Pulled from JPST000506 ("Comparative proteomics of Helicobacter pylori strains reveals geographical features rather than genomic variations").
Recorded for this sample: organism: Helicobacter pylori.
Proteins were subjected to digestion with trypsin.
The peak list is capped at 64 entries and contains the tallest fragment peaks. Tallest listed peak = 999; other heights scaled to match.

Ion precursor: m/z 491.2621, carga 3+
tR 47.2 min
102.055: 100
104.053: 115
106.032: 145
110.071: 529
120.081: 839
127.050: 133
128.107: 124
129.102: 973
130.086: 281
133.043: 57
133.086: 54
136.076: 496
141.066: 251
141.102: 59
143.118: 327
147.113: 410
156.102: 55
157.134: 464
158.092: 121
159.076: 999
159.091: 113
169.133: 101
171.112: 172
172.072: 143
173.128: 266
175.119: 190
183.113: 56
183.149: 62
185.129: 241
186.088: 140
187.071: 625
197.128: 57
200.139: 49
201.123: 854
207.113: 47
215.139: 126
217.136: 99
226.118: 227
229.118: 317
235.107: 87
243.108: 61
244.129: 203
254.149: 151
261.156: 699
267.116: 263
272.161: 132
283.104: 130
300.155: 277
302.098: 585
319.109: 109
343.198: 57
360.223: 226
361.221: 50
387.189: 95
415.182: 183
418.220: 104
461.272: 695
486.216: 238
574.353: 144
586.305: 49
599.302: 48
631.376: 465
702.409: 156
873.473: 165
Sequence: DADIALGNAGITVNK
Probability: 50%
Other contenders: DADLALGNAGITVNK, probability 50%
These differ only by I and L, which have the same mass.
Observed mass: 1470.764 Da
Fragment matches (first sequence): y1-H2O (129.102); y1-NH3 (130.086); y1 (147.113); a2 (159.076); b2 (187.071); internal GNA (243.108); y2-NH3 (244.129); internal GIT-H2O (254.149); y2 (261.156); internal GIT (272.161); internal ADI (300.155); b3 (302.098); y3-NH3 (343.198); y3 (360.223); a4 (387.189); b4 (415.182); y4 (461.272); b5 (486.216); y5 (574.353); b6 (599.302); y6 (631.376); y7 (702.409); y9 (873.473)